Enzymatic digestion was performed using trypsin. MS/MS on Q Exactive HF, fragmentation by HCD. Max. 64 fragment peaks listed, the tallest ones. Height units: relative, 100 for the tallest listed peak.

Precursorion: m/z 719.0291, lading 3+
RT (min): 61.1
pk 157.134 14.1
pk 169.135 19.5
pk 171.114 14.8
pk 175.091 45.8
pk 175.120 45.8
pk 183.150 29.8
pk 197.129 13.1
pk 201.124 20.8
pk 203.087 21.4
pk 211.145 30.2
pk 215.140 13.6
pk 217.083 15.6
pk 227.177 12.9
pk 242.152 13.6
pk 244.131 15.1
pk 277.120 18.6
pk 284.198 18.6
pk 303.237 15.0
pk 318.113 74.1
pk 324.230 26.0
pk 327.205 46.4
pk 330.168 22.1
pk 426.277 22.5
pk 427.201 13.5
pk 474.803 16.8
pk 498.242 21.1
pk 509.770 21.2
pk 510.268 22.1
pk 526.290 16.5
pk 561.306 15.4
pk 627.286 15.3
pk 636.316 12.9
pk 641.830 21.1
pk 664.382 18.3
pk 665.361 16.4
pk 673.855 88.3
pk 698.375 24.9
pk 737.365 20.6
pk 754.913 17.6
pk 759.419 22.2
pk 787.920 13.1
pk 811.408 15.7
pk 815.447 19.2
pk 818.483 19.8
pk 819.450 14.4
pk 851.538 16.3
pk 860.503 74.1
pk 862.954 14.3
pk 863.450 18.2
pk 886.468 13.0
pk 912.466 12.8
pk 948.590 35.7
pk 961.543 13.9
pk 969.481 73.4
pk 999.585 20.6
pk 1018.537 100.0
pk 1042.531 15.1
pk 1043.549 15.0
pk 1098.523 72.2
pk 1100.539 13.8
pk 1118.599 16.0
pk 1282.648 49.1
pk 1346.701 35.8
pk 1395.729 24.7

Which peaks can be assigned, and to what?
175.091 [a2+] | 175.120 [y1+] | 203.087 [b2+] | 318.113 [b3+] | 330.168 [int. LSE] | 427.201 [y3+] | 498.242 [y4+] | 627.286 [y5+] | 641.830 [y10++] | 698.375 [y11++] | 754.913 [y12++] | 811.408 [y6+] | 862.954 [y14++] | 863.450 [y14++ iso1] | 912.466 [y7+] | 969.481 [y8+] | 1098.523 [y9+] | 1282.648 [y10+] | 1395.729 [y11+]

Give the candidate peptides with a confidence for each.
MADLSELLK(prop)EGTK(prop)EAHDR - 90%

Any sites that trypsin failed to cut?
Missed cleavages: none.

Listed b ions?
b2 and b3.